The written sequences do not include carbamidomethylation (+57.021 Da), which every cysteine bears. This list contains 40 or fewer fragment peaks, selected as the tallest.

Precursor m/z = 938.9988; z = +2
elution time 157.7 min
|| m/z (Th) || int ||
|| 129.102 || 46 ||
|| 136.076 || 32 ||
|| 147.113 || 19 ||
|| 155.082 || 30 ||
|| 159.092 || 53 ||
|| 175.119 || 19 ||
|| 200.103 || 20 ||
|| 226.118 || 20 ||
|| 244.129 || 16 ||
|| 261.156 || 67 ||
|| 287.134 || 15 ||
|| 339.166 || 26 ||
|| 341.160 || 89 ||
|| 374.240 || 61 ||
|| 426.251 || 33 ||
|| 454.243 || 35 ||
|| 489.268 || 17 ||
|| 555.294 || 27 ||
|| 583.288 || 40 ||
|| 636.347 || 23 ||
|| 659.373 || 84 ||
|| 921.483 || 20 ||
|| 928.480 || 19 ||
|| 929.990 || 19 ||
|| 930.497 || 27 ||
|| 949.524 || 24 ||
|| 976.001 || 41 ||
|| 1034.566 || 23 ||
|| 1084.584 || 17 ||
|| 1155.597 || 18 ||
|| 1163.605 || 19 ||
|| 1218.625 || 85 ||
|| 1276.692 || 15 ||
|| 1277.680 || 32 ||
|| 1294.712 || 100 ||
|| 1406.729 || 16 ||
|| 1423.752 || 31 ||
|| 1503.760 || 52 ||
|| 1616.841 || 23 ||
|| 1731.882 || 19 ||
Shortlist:
1) GPWLEPLRGPN[+0.9840]GLDLNK [99%]
Modifications: deamidation on N11
Elemental formula: C85H133N23O25
Mass error: -0.7 ppm
Intensity explained: 80%
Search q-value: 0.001
Precursor neutral mass: 1875.983 Da
What each peak is: 147.113 (y1); 261.156 (y2); 374.240 (y3); 489.268 (y4); 659.373 (y6); 928.480 (y9); 1084.584 (y10); 1294.712 (y12); 1423.752 (y13); 155.082 (b2); 341.160 (b3); 454.243 (b4); 583.288 (b5); 949.524 (b8); 1218.625 (b11); 1503.760 (b14); 1616.841 (b15); 129.102 (y1-H2O); 244.129 (y2-NH3); 1276.692 (y12-H2O); 1277.680 (y12-NH3); 1406.729 (y13-NH3); 426.251 (a4); 555.294 (a5); 929.990 (precursor-H2O++); 636.347 (PLRGPN[+0.9840] internal); 159.092 (immonium W); 930.497 (precursor-H2O++ M+1)

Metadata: The digest was prepared with trypsin. Tandem mass spectra were obtained on Q Exactive by means of HCD fragmentation.